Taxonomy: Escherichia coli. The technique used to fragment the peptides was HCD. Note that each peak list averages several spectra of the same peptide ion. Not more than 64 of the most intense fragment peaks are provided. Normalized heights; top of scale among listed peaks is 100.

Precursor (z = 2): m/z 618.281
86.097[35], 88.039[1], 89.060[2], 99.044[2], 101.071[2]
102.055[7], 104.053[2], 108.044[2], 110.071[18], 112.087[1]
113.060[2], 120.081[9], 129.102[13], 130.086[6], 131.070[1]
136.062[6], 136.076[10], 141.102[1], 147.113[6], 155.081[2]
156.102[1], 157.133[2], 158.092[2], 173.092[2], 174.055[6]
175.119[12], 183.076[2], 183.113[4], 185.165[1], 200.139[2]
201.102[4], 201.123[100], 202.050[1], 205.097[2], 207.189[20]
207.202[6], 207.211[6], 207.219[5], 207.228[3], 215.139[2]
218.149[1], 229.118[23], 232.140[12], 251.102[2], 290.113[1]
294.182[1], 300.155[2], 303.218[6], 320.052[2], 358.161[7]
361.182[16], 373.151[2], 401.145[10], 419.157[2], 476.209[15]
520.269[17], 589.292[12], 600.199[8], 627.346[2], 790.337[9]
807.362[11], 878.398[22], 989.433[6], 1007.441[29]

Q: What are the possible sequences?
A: DIEAW[Dioxidation]LDEGR
Confidence in the match: 0.99
Could also be: none in contention

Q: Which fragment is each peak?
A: {"175.119": "y1", "232.140": "y2", "361.182": "y3", "476.209": "y4", "589.292": "y5", "807.362": "y6", "878.398": "y7", "1007.441": "y8", "229.118": "b2", "358.161": "b3", "158.092": "y1-17", "790.337": "y6-17", "989.433": "y8-18", "88.039": "a1", "201.123": "a2", "290.113": "int AW[Dioxidation]", "401.145": "int EAW[Dioxidation]-18", "419.157": "int EAW[Dioxidation]", "86.097": "immonium L/I", "102.055": "immonium E", "112.087": "immonium R-17"}

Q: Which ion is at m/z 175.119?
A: The annotation at m/z 175.119 is y1, which stands for the last residue (R), charge 1+.

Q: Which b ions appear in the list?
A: b2 and b3.

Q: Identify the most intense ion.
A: The ion observed at m/z 201.123 is a2. It represents the first 2 residues (DI), charge 1+, minus CO.

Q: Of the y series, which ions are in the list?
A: y1, y2, y3, y4, y5, y6, y7 and y8.